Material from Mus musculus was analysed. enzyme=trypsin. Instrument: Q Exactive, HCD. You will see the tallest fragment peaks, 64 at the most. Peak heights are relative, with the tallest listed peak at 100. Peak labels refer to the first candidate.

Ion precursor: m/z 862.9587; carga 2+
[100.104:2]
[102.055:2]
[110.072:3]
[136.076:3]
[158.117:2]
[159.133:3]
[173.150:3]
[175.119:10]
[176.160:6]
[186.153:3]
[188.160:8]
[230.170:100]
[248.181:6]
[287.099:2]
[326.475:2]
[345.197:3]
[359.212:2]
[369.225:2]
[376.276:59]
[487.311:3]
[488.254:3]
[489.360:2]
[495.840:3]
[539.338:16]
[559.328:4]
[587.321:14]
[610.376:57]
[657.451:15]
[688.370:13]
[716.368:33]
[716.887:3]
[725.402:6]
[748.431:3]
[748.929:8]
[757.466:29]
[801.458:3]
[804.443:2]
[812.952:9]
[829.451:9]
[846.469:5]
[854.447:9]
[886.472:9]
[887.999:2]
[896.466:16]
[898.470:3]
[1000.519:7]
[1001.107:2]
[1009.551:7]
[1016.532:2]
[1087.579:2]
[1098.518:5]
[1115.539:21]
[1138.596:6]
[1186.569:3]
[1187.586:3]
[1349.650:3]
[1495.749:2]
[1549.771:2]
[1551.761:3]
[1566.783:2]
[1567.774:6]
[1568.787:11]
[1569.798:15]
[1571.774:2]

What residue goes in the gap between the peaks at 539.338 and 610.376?
A residue mass of 71.037, that of alanine (A), matches the observed gap of 71.038.

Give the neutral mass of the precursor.
Taking the proton mass 1.00728 off the m/z and then multiplying by 2 gives 1723.903 Da.

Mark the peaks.
102.055 imm. E; 136.076 imm. Y; 230.170 cleaved tag; 287.099 internal GND; 359.212 b1; 376.276 y1; 539.338 y2; 559.328 a2; 587.321 b2; 610.376 y3; 688.370 a3; 716.368 b3; 725.402 y4; 801.458 a4; 829.451 b4; 854.447 precursor-NH3++; 886.472 b5; 896.466 y6; 1000.519 b6; 1009.551 y7; 1098.518 b7-NH3; 1115.539 b7; 1138.596 y8; 1186.569 b8; 1349.650 b9

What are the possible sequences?
[TMT6plex]-EK[Succinyl]ELGNDAYK[TMT6plex], 90%